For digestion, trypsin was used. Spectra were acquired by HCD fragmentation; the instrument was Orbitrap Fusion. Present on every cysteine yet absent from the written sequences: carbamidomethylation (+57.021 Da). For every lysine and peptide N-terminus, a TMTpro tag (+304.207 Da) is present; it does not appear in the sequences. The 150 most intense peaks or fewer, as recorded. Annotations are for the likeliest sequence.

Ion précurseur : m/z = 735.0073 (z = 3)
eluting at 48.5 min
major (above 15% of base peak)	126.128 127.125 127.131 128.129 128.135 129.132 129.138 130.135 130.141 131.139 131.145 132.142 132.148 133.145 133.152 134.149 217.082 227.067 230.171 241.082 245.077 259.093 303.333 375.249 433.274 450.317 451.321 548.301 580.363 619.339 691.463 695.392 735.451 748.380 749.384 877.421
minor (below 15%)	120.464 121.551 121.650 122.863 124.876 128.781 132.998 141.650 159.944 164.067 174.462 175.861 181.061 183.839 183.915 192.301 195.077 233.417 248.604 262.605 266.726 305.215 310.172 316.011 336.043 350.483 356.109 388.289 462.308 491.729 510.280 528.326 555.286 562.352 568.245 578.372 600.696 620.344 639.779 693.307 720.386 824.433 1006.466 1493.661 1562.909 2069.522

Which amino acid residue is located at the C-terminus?
Lysine [K].

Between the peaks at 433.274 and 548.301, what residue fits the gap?
The observed gap, 115.027, agrees with the residue mass of aspartate (D), 115.027.

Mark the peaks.
reporter ion 126.128, reporter ion 127.125, reporter ion 127.131, reporter ion 128.129, reporter ion 128.135, reporter ion 129.132, reporter ion 129.138, reporter ion 130.135, reporter ion 130.141, reporter ion 131.139, reporter ion 131.145, reporter ion 132.142, reporter ion 132.148, reporter ion 133.145, reporter ion 133.152, reporter ion 134.149, ED-CO internal 217.082, ED-H2O internal 227.067, EE-H2O internal 241.082, ED internal 245.077, EE internal 259.093, cleaved tag 305.215, b1 433.274, y1 451.321, b2 548.301, y2-H2O 562.352, y2 580.363, b3 619.339, b3 13C 620.344, y3 695.392, a4 720.386, b4 748.380, b4 13C 749.384, y4 824.433, b5 877.421, b6 1006.466

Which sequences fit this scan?
QDAEEEEDEEDEK (very high)

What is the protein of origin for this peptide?
Nuclear migration protein nudC (Nudc, Q63525), residues 143 to 155.